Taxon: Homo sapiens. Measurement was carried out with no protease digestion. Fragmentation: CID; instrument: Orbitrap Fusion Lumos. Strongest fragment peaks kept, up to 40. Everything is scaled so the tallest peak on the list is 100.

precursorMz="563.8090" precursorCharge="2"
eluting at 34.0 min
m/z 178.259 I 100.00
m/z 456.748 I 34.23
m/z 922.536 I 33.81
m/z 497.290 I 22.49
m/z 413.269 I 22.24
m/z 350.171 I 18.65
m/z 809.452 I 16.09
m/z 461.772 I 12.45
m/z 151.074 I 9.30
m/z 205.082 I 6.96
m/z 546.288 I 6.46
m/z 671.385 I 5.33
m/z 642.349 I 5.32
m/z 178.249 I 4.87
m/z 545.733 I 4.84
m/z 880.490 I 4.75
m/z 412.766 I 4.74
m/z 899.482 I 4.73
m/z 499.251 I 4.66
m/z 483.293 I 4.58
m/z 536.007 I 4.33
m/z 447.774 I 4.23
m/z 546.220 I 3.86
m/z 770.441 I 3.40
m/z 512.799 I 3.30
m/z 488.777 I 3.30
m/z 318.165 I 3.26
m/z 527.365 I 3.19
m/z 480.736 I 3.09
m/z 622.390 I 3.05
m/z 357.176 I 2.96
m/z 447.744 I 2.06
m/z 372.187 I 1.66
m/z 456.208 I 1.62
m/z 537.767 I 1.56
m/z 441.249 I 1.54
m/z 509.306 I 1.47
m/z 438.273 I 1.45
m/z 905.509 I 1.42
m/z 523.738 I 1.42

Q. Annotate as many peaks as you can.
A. 205.08 (y2); 318.17 (y3); 357.18 (b3); 372.19 (NEK internal); 438.27 (PQVI internal); 461.77 (b8^2+); 488.78 (b9-NH3^2+); 497.29 (b9^2+); 509.31 (PQVIA internal); 642.35 (y6); 770.44 (y7); 809.45 (b7); 899.48 (y8); 905.51 (b8-NH3); 922.54 (b8)

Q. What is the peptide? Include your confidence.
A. INEKPQVIAD
ID confidence: 99%

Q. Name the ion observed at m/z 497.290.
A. The ion observed at m/z 497.290 is b9^2+. It represents the first 9 residues (INEKPQVIA), charge 2+.

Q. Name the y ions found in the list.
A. y2, y3, y6, y7 and y8.

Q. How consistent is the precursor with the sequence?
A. Referenced to the computed m/z of 563.8088, the error is +0.4 ppm.

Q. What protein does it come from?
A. Endothelial differentiation-related factor 1 (EDF1, O60869), residues 99 to 108.